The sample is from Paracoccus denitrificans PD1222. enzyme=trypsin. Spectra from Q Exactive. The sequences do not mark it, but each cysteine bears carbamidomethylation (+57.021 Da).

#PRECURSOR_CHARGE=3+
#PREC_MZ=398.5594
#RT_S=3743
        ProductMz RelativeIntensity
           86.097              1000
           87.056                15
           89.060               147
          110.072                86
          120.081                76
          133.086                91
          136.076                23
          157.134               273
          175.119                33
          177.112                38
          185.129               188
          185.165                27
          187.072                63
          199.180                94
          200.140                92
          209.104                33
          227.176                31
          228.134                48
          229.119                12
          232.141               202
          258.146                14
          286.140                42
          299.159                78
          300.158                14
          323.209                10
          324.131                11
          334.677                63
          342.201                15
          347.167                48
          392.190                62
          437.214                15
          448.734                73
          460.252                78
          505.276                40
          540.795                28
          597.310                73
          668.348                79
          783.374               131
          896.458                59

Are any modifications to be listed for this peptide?
No modifications to list.

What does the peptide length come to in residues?
11 residues.

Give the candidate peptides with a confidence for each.
LALLDAHLDGR (99%)

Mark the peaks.
86.097 imm L/I
157.134 a(2)
232.141 y(2)
185.129 b(2)
783.374 y(7)
199.180 internal LL-CO
110.072 imm H
668.348 y(6)
299.159 y(5)++
460.252 y(4)
448.734 y(8)++
597.310 y(5)
334.677 y(6)++
187.072 internal DA
392.190 y(7)++
896.458 y(8)
347.167 y(3)
286.140 internal LDG
505.276 y(9)++
209.104 internal AH
175.119 y(1)
227.176 internal LL
540.795 y(10)++
342.201 internal LLD
437.214 internal LDAH
300.158 internal LDA
229.119 internal LD
324.131 internal DAH

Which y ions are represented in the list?
y1, y2, y3, y4, y5, y6, y7, y8, y9 and y10.

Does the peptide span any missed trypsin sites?
It has none.

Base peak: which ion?
m/z 86.097 is labelled imm L/I, which refers to the immonium ion of leucine or isoleucine.

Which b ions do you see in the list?
b2.